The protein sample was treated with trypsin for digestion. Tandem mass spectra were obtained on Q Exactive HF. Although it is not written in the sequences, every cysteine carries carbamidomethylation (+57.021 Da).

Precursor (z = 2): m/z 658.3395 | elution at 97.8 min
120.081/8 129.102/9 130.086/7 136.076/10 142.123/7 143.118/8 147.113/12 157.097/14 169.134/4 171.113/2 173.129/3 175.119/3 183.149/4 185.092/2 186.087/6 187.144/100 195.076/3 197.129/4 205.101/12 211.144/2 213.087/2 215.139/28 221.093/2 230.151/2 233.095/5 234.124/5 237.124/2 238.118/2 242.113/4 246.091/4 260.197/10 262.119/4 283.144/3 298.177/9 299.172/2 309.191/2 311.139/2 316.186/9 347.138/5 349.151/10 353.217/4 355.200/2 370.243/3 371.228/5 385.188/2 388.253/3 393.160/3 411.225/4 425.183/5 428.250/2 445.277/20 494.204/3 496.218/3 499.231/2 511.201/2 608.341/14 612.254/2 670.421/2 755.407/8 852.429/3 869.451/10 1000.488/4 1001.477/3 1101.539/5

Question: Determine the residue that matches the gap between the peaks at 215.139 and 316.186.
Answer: The peaks are 101.047 apart, matching threonine (T) with residue mass 101.048.

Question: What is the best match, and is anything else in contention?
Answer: TLTMNFYGQLK [0.99]

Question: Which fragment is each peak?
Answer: 147.113 y1 | 260.197 y2 | 388.253 y3 | 445.277 y4 | 608.341 y5 | 755.407 y6 | 869.451 y7 | 1000.488 y8 | 1101.539 y9 | 215.139 b2 | 316.186 b3 | 129.102 y1-H2O | 130.086 y1-NH3 | 370.243 y3-H2O | 371.228 y3-NH3 | 428.250 y4-NH3 | 852.429 y7-NH3 | 197.129 b2-H2O | 298.177 b3-H2O | 187.144 a2 | 186.087 internal GQ | 205.101 internal TM-CO | 221.093 internal YG | 233.095 internal TM | 234.124 internal NF-CO | 246.091 internal MN | 262.119 internal NF | 283.144 internal FY-CO | 299.172 internal GQL | 311.139 internal FY | 347.138 internal TMN | 349.151 internal YGQ | 393.160 internal MNF | 425.183 internal NFY | 494.204 internal TMNF | 496.218 internal FYGQ | 120.081 immonium F | 136.076 immonium Y

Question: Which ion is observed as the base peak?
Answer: m/z 187.144 represents a2, namely the first 2 residues (TL), charge 1+, minus CO.

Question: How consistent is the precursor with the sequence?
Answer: Calc. m/z 658.3394, error +0.2 ppm.

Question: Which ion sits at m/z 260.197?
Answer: The identity of the m/z 260.197 peak is y2: the last 2 residues (LK), charge 1+.